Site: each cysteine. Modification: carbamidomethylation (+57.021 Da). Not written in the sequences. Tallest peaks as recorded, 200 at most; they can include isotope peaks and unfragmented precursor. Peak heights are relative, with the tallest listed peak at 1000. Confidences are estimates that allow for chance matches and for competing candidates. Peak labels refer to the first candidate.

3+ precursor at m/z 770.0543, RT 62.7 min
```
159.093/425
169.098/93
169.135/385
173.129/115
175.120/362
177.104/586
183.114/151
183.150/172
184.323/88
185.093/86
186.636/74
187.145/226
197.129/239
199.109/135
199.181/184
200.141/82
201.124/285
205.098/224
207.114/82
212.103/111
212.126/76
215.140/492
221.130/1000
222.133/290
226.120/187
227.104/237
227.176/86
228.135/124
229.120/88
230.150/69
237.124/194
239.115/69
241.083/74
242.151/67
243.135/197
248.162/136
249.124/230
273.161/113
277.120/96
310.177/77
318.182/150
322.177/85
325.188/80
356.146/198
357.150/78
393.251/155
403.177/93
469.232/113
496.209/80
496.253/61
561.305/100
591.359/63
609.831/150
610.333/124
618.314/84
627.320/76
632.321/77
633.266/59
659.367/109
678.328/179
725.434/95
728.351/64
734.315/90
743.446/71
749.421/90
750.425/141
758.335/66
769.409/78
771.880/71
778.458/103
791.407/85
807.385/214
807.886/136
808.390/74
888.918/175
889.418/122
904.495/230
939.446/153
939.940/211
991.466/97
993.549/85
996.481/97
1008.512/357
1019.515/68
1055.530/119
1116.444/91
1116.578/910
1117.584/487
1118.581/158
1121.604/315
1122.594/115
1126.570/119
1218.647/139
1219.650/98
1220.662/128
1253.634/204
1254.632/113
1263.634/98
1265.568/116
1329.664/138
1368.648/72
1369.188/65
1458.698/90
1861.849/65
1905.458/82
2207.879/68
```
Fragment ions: 175.12 (y1+ +R) | 678.33 (y5+) | 791.41 (y6+ +I) | 904.50 (y7+ +L) | 1019.52 (y8+ +D) | 1116.58 (y9+ +P) | 1253.63 (y10+ +H) | 627.32 (y10++) | 1368.65 (y11+ +D) | 728.35 (y12++ +S) | 807.39 (y14++ +AS) | 888.92 (y15++ +Y) | 939.45 (y16++ +T) | 205.10 (b2+ +GF) | 318.18 (b3+ +L) | 618.31 (y10-H2O++) | 177.10 (a2+) | 807.89 (y14++ isotope) | 808.39 (y14++ 2nd isotope) | 889.42 (y15++ isotope) | 939.94 (y16++ isotope) | 1117.58 (y9+ isotope) | 1118.58 (y9+ 2nd isotope) | 1254.63 (y10+ isotope)
Likeliest peptide: GFLLTYASSDHPDLITCLER
Reliability: 0.99
Mods: only the fixed ones; Elemental formula: C102H158N26O33S; Monoisotopic mass: 2307.1205 Da; Intensity explained: 30%; Bond coverage: 14 of 19; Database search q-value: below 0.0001; Residues the ladder does not order: G1-F2, A7-S8, T16-E19

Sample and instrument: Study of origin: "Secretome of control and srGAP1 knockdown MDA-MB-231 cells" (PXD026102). Sample: Homo sapiens. The sample: strain: MDA-MB-231; material: conditioned medium (secretome); health: breast cancer; time: 48 h conditioning. The digestion used trypsin. The measurements were made on Q Exactive HF.